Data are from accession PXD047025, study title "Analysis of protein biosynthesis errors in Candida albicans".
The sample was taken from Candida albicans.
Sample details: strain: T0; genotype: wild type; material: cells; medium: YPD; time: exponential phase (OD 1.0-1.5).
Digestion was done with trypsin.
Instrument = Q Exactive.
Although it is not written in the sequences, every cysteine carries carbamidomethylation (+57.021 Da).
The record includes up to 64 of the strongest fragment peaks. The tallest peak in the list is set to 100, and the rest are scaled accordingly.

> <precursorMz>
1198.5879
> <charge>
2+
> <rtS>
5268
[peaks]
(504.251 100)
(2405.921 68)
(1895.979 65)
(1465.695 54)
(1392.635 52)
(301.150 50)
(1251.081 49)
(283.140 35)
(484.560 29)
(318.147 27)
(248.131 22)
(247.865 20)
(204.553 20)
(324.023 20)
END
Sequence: VNSISPGYILTDIADFADPEMK
Probability correct: 60%
Other contenders: none close
Peak annotations: 504.251 -> y4+ | 1465.695 -> y13+ | 301.150 -> b3+ | 283.140 -> b3-H2O+ | 318.147 -> int PGY